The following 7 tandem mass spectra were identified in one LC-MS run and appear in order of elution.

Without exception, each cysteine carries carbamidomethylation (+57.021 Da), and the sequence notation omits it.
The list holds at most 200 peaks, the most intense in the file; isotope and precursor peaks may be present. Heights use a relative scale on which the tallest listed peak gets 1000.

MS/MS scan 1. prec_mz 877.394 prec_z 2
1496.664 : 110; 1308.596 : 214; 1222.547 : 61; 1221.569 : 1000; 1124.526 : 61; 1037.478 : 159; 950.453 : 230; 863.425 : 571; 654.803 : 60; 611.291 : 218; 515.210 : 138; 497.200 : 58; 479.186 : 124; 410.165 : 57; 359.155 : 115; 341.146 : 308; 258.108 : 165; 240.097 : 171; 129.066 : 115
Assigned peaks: 863.425 -> y9, 950.453 -> y10 +S, 1037.478 -> y11 +S, 1124.526 -> y12 +S, 1221.569 -> y13 +P, 611.291 -> y13 2+, 1308.596 -> y14 +S, 654.803 -> y14 2+, 1496.664 -> y16 +TS, 258.108 -> b2 +EQ, 359.155 -> b3 +T, 240.097 -> b2-H2O, 341.146 -> b3-H2O, 515.210 -> b5-H2O
Call: EQTSSPSSSPSTTASSGR
Est. probability: 90%
Next best: none close
Intensity explained: 89%

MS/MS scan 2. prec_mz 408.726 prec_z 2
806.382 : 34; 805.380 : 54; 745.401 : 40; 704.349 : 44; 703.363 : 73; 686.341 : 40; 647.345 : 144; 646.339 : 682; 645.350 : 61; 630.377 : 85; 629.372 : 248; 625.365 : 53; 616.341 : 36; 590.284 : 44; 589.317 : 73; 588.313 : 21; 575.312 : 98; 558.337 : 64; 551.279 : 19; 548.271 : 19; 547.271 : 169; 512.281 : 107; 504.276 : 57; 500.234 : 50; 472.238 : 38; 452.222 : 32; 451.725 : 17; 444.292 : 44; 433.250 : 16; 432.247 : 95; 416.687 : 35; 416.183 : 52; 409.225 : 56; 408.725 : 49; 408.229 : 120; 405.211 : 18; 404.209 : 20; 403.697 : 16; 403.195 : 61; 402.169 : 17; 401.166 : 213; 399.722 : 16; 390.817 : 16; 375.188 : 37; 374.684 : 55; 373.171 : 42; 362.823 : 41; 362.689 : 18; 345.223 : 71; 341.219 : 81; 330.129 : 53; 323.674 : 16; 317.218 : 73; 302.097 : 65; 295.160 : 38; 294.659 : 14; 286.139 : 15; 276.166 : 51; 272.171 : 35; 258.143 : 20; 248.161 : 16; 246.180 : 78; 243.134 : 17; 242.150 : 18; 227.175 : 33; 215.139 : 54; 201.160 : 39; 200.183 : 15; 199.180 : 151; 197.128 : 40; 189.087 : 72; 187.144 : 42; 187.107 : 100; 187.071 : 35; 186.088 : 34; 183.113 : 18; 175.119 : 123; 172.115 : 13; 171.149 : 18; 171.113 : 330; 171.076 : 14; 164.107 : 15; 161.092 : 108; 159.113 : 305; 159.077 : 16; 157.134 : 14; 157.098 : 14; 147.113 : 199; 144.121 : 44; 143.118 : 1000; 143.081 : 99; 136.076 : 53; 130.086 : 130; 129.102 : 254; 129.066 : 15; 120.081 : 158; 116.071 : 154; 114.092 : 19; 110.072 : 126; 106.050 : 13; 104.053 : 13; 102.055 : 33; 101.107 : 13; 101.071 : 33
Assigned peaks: 147.113 -> y1 +K, 246.180 -> y2 +V, 317.218 -> y3 +A, 432.247 -> y4 +D, 547.271 -> y5 +D, 646.339 -> y6 +V, 323.674 -> y6 2+, 745.401 -> y7 +V, 171.113 -> b2 +AV, 500.234 -> b5 +VDD, 129.102 -> y1-H2O, 130.086 -> y1-NH3, 143.118 -> a2, 472.238 -> a5, 399.722 -> parent-H2O 2+, 408.725 -> parent 2+, 286.139 -> internal DAV, 302.097 -> internal DDA, 330.129 -> internal VDD, 401.166 -> internal VDDA, 101.107 -> K immonium, 144.121 -> a2 isotope, 172.115 -> b2 isotope, 402.169 -> internal VDDA isotope, 433.250 -> y4 isotope, 548.271 -> y5 isotope, 647.345 -> y6 isotope
Call: AVVDDAVK
Est. probability: 99%
Next best: none close
Intensity explained: 48%

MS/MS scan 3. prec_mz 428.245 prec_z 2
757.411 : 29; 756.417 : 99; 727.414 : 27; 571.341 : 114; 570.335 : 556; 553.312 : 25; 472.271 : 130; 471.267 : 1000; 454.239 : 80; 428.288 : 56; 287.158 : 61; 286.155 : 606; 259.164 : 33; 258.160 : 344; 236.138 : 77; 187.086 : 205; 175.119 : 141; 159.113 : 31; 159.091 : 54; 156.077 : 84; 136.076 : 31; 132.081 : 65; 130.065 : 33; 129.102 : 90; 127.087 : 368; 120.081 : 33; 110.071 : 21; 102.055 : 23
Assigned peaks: 175.119 -> y1 +R, 471.267 -> y4 +PAQ, 236.138 -> y4 2+, 570.335 -> y5 +V, 756.417 -> y6 +W, 286.155 -> b2 +VW, 553.312 -> b5 +VPA, 454.239 -> y4-NH3, 258.160 -> a2, 159.091 -> W immonium, 259.164 -> a2 isotope, 287.158 -> b2 isotope, 472.271 -> y4 isotope, 571.341 -> y5 isotope
Call: VWVPAQR
Est. probability: 99%
Next best: none close
Intensity explained: 75%

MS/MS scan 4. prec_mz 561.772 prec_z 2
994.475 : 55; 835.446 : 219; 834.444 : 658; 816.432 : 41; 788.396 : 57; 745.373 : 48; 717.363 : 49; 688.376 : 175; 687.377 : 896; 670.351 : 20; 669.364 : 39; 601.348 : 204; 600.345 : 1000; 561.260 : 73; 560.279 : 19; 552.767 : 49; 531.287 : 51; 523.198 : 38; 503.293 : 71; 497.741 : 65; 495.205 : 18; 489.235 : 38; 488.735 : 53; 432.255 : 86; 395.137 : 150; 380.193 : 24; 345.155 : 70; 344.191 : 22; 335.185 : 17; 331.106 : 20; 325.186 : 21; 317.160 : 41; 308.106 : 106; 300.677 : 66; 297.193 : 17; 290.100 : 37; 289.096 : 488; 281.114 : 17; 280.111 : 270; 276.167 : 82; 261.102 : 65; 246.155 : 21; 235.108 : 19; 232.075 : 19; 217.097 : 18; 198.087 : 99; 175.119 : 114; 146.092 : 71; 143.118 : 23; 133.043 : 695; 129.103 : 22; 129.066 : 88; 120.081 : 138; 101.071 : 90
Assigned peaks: 175.119 -> y1 +R, 276.167 -> y2 +T, 432.255 -> y4 +GV, 503.293 -> y5 +A, 600.345 -> y6 +P, 300.677 -> y6 2+, 687.377 -> y7 +S, 344.191 -> y7 2+, 834.444 -> y8 +F, 994.475 -> y9 +C, 497.741 -> y9 2+, 129.066 -> b2 +GA, 289.096 -> b3 +C, 523.198 -> b5 +FS, 669.364 -> y7-H2O, 670.351 -> y7-NH3, 335.185 -> y7-H2O 2+, 816.432 -> y8-H2O, 488.735 -> y9-H2O 2+, 101.071 -> a2, 261.102 -> a3, 552.767 -> parent-H2O 2+, 217.097 -> internal FS-H2O, 232.075 -> internal AC, 235.108 -> internal FS, 280.111 -> internal CF-CO, 308.106 -> internal CF, 325.186 -> internal PAGV, 395.137 -> internal CFS, 120.081 -> F immonium, 133.043 -> C(cam) immonium, 281.114 -> internal CF-CO isotope, 290.100 -> b3 isotope, 489.235 -> y9-H2O 2+ isotope, 601.348 -> y6 isotope, 688.376 -> y7 isotope, 835.446 -> y8 isotope
Call: GACFSPAGVTR
Est. probability: 99%
Next best: none close
Intensity explained: 90%

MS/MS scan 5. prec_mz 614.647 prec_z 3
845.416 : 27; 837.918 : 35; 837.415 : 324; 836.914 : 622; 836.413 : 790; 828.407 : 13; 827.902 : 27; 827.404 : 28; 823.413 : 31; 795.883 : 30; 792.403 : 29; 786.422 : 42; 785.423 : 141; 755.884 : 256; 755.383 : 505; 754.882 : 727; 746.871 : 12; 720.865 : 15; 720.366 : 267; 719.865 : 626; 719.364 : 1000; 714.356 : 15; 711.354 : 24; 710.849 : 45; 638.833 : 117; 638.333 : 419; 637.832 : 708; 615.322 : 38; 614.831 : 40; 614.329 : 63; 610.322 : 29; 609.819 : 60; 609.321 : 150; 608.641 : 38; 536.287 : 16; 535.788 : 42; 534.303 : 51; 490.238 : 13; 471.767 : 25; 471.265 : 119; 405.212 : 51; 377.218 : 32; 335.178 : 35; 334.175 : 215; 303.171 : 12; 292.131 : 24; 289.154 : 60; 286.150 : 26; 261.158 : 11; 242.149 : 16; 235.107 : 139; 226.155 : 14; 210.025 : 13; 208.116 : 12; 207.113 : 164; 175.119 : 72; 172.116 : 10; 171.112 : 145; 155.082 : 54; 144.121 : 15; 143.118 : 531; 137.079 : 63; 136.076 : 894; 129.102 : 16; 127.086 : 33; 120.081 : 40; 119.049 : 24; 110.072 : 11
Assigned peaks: 175.119 -> y1 +R, 785.423 -> y7, 471.265 -> y8 2+ +R, 535.788 -> y9 2+ +E, 609.321 -> y10 2+ +F, 637.832 -> y11 2+ +G, 719.364 -> y12 2+ +Y, 754.882 -> y13 2+ +A, 836.413 -> y14 2+ +Y, 171.112 -> b2 +GI, 334.175 -> b3 +Y, 405.212 -> b4 +A, 286.150 -> y2-NH3, 710.849 -> y12-NH3 2+, 827.404 -> y14-H2O 2+, 143.118 -> a2, 377.218 -> a4, 608.641 -> parent-H2O 3+, 207.113 -> internal YA-CO, 235.107 -> internal YA, 292.131 -> internal AYG, 490.238 -> internal GFER, 120.081 -> F immonium, 136.076 -> Y immonium, 137.079 -> Y immonium isotope, 144.121 -> a2 isotope, 172.116 -> b2 isotope, 208.116 -> internal YA-CO isotope, 335.178 -> b3 isotope, 471.767 -> y8 2+ isotope, 536.287 -> y9 2+ isotope, 609.819 -> y10 2+ isotope, 610.322 -> y10 2+ 2nd isotope, 638.333 -> y11 2+ isotope, 638.833 -> y11 2+ 2nd isotope, 711.354 -> y12-NH3 2+ isotope, 719.865 -> y12 2+ isotope, 720.366 -> y12 2+ 2nd isotope, 720.865 -> y12 2+ 3rd isotope, 755.383 -> y13 2+ isotope, 755.884 -> y13 2+ 2nd isotope, 786.422 -> y7 isotope, 827.902 -> y14-H2O 2+ isotope, 828.407 -> y14-H2O 2+ 2nd isotope, 836.914 -> y14 2+ isotope, 837.415 -> y14 2+ 2nd isotope, 837.918 -> y14 2+ 3rd isotope
Call: GIYAYGFERPSAVQQR
Est. probability: 99%
Next best: none close
Intensity explained: 94%

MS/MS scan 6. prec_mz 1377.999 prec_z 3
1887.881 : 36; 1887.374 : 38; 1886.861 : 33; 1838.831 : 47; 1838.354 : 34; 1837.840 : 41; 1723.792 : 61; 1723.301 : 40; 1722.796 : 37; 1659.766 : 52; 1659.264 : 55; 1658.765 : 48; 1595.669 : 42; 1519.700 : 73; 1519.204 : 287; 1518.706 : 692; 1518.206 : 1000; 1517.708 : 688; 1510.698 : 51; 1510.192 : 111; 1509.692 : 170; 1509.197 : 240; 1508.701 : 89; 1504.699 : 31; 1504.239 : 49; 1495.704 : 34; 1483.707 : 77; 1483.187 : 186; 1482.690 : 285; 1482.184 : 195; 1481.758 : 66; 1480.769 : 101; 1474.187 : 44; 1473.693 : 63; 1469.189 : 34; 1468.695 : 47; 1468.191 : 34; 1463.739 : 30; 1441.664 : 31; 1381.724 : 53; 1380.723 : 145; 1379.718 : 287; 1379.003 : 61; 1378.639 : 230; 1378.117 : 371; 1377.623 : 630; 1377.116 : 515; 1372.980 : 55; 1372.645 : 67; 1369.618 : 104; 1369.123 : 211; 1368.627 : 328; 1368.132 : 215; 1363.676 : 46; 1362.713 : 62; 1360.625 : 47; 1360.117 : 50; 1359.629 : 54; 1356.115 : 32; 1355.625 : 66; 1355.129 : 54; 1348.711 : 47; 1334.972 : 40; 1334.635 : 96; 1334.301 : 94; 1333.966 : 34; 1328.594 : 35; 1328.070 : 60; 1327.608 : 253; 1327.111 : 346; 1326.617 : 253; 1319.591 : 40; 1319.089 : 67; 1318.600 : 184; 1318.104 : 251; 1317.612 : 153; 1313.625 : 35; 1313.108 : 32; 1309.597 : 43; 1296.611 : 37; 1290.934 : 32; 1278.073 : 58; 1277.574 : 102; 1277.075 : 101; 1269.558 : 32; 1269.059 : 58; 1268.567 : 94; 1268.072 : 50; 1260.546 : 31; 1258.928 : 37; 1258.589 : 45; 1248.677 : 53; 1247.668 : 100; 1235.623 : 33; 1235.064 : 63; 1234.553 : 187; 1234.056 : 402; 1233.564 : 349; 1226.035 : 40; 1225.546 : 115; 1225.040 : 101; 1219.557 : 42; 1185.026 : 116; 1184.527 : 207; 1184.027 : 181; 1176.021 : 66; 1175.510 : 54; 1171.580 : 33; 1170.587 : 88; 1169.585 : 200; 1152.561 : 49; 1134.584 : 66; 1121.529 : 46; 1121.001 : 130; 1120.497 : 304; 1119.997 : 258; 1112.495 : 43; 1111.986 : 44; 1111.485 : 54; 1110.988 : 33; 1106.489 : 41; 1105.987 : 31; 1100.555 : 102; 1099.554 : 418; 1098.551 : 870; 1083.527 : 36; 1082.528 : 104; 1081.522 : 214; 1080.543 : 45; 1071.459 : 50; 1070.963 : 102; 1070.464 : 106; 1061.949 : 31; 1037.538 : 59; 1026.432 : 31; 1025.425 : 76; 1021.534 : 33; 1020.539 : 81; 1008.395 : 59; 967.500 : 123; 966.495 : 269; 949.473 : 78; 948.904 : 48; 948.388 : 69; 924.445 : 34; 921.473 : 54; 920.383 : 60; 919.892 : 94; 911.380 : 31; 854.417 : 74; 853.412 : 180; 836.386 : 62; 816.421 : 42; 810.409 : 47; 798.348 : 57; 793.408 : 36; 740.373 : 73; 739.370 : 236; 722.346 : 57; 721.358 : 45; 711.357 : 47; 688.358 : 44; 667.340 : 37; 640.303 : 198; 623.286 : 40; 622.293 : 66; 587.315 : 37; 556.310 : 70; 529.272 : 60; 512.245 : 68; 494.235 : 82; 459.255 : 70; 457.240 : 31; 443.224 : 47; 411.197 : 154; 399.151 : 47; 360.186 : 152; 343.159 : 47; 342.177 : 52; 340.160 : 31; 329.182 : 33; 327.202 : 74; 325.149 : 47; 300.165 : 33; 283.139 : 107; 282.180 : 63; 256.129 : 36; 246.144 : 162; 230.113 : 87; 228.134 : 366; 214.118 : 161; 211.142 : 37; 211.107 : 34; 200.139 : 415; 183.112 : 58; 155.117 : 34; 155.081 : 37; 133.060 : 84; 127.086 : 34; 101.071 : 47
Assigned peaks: 133.060 -> y1 +N, 246.144 -> y2 +I, 360.186 -> y3 +N, 459.255 -> y4 +V, 587.315 -> y5 +Q, 688.358 -> y6 +T, 816.421 -> y7 +Q, 1098.551 -> y10 +PGQ, 1169.585 -> y11 +A, 1379.718 -> y13 +PL, 1480.769 -> y14 +T, 155.081 -> b2 +GP, 399.151 -> b4 +ED, 1025.425 -> b10, 798.348 -> b15 2+, 919.892 -> b18 2+ +GGE, 1070.464 -> b21 2+ +GPF, 1119.997 -> b22 2+ +V, 1184.027 -> b23 2+ +Q, 1233.564 -> b24 2+ +V, 1277.075 -> b25 2+ +S, 1326.617 -> b26 2+ +V, 1482.184 -> b29 2+ +TPL, 1517.708 -> b30 2+ +A, 1722.796 -> b34 2+, 228.134 -> y2-H2O, 342.177 -> y3-H2O, 343.159 -> y3-NH3, 1080.543 -> y10-H2O, 1081.522 -> y10-NH3, 1152.561 -> y11-NH3, 1362.713 -> y13-NH3, 1463.739 -> y14-NH3, 1008.395 -> b10-NH3, 911.380 -> b18-NH3 2+, 1061.949 -> b21-NH3 2+, 1110.988 -> b22-H2O 2+, 1111.485 -> b22-NH3 2+, 1175.510 -> b23-NH3 2+, 1225.040 -> b24-NH3 2+, 1268.072 -> b25-H2O 2+, 1268.567 -> b25-NH3 2+, 1317.612 -> b26-H2O 2+, 1368.132 -> b27-H2O 2+, 1473.693 -> b29-NH3 2+, 1508.701 -> b30-H2O 2+, 1509.197 -> b30-NH3 2+, 127.086 -> a2, 256.129 -> a3, 211.142 -> internal PL, 214.118 -> internal VN, 230.113 -> internal QT, 282.180 -> internal PLA, 283.139 -> internal PGQ, 327.202 -> internal VQV, 329.182 -> internal TQV, 411.197 -> internal PGQQ, 443.224 -> internal TQVN, 457.240 -> internal QTQV, 512.245 -> internal PGQQT, 640.303 -> internal PGQQTQ, 101.071 -> Q immonium, 1026.432 -> b10 isotope, 1070.963 -> b21 2+ isotope, 1071.459 -> b21 2+ 2nd isotope, 1082.528 -> y10-NH3 isotope, 1083.527 -> y10-NH3 2nd isotope, 1099.554 -> y10 isotope, 1100.555 -> y10 2nd isotope, 1111.986 -> b22-NH3 2+ isotope, 1112.495 -> b22-NH3 2+ 2nd isotope, 1120.497 -> b22 2+ isotope, 1121.001 -> b22 2+ 2nd isotope, 1170.587 -> y11 isotope, 1171.580 -> y11 2nd isotope, 1176.021 -> b23-NH3 2+ isotope, 1184.527 -> b23 2+ isotope, 1185.026 -> b23 2+ 2nd isotope, 1225.546 -> b24-NH3 2+ isotope, 1234.056 -> b24 2+ isotope, 1234.553 -> b24 2+ 2nd isotope, 1235.064 -> b24 2+ 3rd isotope, 1269.059 -> b25-NH3 2+ isotope, 1269.558 -> b25-NH3 2+ 2nd isotope, 1277.574 -> b25 2+ isotope, 1278.073 -> b25 2+ 2nd isotope, 1318.104 -> b26-H2O 2+ isotope, 1318.600 -> b26-H2O 2+ 2nd isotope, 1327.111 -> b26 2+ isotope, 1327.608 -> b26 2+ 2nd isotope, 1368.627 -> b27-H2O 2+ isotope, 1369.123 -> b27-H2O 2+ 2nd isotope, 1369.618 -> b27-H2O 2+ 3rd isotope, 1380.723 -> y13 isotope, 1381.724 -> y13 2nd isotope, 1474.187 -> b29-NH3 2+ isotope, 1482.690 -> b29 2+ isotope, 1483.187 -> b29 2+ 2nd isotope, 1509.692 -> b30-NH3 2+ isotope, 1510.192 -> b30-NH3 2+ 2nd isotope, 1510.698 -> b30-NH3 2+ 3rd isotope, 1518.206 -> b30 2+ isotope, 1518.706 -> b30 2+ 2nd isotope, 1519.204 -> b30 2+ 3rd isotope, 1723.301 -> b34 2+ isotope, 1723.792 -> b34 2+ 2nd isotope
Call: GPEDNQGQQAPHHQAGGEGPFVQVSVTPLAPGQQTQVNIN
Est. probability: 99%
Next best: none close
Intensity explained: 68%

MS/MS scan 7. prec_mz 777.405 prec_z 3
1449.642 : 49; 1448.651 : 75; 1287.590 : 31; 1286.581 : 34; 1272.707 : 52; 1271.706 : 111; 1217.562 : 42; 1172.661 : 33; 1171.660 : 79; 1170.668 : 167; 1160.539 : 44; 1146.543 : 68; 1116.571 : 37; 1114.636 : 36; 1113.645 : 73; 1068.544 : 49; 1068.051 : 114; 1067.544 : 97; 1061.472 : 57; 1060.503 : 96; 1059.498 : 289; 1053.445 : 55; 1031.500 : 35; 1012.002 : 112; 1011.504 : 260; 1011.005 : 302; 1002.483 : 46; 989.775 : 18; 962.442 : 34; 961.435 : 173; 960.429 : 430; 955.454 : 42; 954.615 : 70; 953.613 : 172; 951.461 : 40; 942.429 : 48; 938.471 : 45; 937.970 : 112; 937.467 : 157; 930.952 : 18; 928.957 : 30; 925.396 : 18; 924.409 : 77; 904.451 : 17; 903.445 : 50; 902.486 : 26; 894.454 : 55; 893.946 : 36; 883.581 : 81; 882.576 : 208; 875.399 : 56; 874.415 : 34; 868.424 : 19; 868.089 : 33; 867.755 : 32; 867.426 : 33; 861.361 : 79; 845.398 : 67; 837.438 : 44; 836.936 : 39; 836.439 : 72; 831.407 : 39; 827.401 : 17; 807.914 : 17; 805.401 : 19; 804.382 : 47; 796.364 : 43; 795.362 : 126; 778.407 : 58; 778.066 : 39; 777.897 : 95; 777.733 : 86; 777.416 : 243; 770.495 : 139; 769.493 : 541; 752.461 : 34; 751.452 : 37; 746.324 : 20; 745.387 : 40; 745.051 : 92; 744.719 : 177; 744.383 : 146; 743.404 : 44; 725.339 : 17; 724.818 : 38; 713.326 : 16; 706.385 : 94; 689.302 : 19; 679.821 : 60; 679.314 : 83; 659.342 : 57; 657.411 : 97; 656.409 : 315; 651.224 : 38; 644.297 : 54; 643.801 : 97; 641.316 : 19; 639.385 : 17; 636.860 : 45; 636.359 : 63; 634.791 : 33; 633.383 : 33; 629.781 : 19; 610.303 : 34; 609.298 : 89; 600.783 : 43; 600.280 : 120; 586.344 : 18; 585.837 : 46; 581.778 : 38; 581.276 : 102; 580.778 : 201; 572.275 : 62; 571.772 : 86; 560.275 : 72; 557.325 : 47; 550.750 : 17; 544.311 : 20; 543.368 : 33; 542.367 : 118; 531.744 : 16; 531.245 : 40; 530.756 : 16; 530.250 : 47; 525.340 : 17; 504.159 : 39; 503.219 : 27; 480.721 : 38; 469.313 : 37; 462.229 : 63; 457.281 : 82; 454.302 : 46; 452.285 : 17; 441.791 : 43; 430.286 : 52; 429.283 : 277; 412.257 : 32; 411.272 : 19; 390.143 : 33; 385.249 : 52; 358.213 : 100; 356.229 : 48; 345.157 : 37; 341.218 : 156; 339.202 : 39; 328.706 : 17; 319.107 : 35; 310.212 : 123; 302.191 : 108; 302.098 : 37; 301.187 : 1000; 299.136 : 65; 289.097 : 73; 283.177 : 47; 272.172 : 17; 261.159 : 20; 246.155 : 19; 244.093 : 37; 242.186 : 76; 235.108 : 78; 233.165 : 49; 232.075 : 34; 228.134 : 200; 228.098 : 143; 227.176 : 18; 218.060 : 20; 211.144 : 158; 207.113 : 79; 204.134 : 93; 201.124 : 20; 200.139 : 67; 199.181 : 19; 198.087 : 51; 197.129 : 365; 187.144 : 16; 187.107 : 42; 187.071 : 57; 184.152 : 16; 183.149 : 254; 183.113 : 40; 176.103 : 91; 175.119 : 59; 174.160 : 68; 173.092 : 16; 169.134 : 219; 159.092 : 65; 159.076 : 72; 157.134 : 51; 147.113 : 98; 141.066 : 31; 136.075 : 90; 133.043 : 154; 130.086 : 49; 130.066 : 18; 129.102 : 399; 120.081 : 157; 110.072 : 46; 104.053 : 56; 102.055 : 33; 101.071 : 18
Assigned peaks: 147.113 -> y1 +K, 204.134 -> y2 +G, 301.187 -> y3 +P, 429.283 -> y4 +K, 542.367 -> y5 +L, 656.409 -> y6 +N, 328.706 -> y6 2+, 769.493 -> y7 +L, 385.249 -> y7 2+, 882.576 -> y8 +I, 441.791 -> y8 2+, 953.613 -> y9 +A, 1113.645 -> y10 +C, 557.325 -> y10 2+, 1170.668 -> y11 +G, 585.837 -> y11 2+, 1271.706 -> y12 +T, 636.359 -> y12 2+, 743.404 -> y14 2+ +DV, 836.439 -> y16 2+ +GE, 893.946 -> y17 2+ +D, 937.467 -> y18 2+ +S, 1011.005 -> y19 2+ +F, 1067.544 -> y20 2+ +I, 744.383 -> y21 3+ +P, 197.129 -> b2 +VP, 310.212 -> b3 +I, 457.281 -> b4 +F, 544.311 -> b5 +S, 659.342 -> b6 +D, 845.398 -> b8 +GE, 960.429 -> b9 +D, 1059.498 -> b10 +V, 1160.539 -> b11 +T, 1217.562 -> b12 +G, 129.102 -> y1-H2O, 130.086 -> y1-NH3, 187.107 -> y2-NH3, 283.177 -> y3-H2O, 411.272 -> y4-H2O, 412.257 -> y4-NH3, 525.340 -> y5-NH3, 639.385 -> y6-NH3, 928.957 -> y18-NH3 2+, 1002.483 -> y19-NH3 2+, 827.401 -> b8-H2O, 169.134 -> a2, 1031.500 -> a10, 141.066 -> internal TG-H2O, 159.076 -> internal TG, 183.113 -> internal VT-H2O, 183.149 -> internal PI-CO, 187.071 -> internal GE, 199.181 -> internal IL-CO, 200.139 -> internal LN-CO, 201.124 -> internal VT, 207.113 -> internal FS-CO, 211.144 -> internal PI, 218.060 -> internal GC, 227.176 -> internal IL, 228.134 -> internal LN, 232.075 -> internal CA, 233.165 -> internal IF-CO, 235.108 -> internal FS, 242.186 -> internal LK, 261.159 -> internal IF, 289.097 -> internal GCA, 302.098 -> internal DGE, 319.107 -> internal TGC, 341.218 -> internal ILN, 345.157 -> internal CAI, 356.229 -> internal NLK, 358.213 -> internal PIF, 390.143 -> internal TGCA, 454.302 -> internal ILNL, 469.313 -> internal LNLK, 560.275 -> internal PIFSD, 102.055 -> E immonium, 120.081 -> F immonium, 133.043 -> C(cam) immonium, 184.152 -> internal PI-CO isotope, 302.191 -> y3 isotope, 430.286 -> y4 isotope, 543.368 -> y5 isotope, 586.344 -> y11 2+ isotope, 636.860 -> y12 2+ isotope, 657.411 -> y6 isotope, 744.719 -> y21 3+ isotope, 745.051 -> y21 3+ 2nd isotope, 745.387 -> y21 3+ 3rd isotope, 770.495 -> y7 isotope, 836.936 -> y16 2+ isotope, 837.438 -> y16 2+ 2nd isotope, 883.581 -> y8 isotope, 894.454 -> y17 2+ isotope, 937.970 -> y18 2+ isotope, 938.471 -> y18 2+ 2nd isotope, 954.615 -> y9 isotope, 961.435 -> b9 isotope, 962.442 -> b9 2nd isotope, 1011.504 -> y19 2+ isotope, 1012.002 -> y19 2+ 2nd isotope, 1060.503 -> b10 isotope, 1068.051 -> y20 2+ isotope, 1068.544 -> y20 2+ 2nd isotope, 1272.707 -> y12 isotope
Call: VPIFSDGEDVTGCAILNLKPGK
Est. probability: 85%
Next best: PVIFSDGEDVTGCAILNLKPGK (10%)
Intensity explained: 70%

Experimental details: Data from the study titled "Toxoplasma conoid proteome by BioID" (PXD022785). The material is from Toxoplasma gondii RH. Conditions of this sample: strain: RH Δku80 TATi; material: tachyzoites; treatment: biotin; dose: 150 µM; time: 24 h; medium: ED1 medium in human foreskin fibroblasts; extract: streptavidin pulldown. The enzyme used for digestion was trypsin. Spectrometer: Q Exactive.